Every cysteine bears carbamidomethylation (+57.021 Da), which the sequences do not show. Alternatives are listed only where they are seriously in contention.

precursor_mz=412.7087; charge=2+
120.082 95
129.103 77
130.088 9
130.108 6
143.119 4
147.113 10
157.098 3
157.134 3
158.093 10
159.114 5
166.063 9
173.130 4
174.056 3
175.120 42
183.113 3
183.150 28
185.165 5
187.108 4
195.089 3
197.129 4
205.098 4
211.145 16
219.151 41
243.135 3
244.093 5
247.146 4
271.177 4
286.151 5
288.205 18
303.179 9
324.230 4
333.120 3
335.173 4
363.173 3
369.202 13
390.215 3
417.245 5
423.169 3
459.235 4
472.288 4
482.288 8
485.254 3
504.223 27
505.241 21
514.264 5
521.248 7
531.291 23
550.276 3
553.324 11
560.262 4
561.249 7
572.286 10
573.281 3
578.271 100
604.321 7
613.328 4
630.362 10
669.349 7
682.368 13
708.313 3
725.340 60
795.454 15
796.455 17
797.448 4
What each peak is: 578.271 y5, 120.082 imm F, 725.340 y6, 175.120 y1, 219.151 a2, 504.223 b4-H2O, 158.093 y1-NH3, 303.179 y3, 561.249 b5-H2O, 521.248 y4, 205.098 int. FG, 247.146 b2, 708.313 y6-NH3, 333.120 int. GW(+31.99)G, 423.169 int. FGW(+31.99), 363.173 y6^2
Interpretation: VFGW(+31.99)GAR
Confidence in the match: good
PTMs: dioxidation on W4
Calculated mass: 823.3977 Da
Mass error: +6.3 ppm
From protein: Probable cinnamyl alcohol dehydrogenase 9 (CAD9, P42734)
Observed mass: 823.403 Da
Order not fixed by the main ion series: G5-A6

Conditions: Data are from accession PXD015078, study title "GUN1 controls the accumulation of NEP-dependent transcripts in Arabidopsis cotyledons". Sample source (organism): Arabidopsis thaliana. The digesting enzyme was trypsin. The experiment used Q Exactive as its mass spectrometer.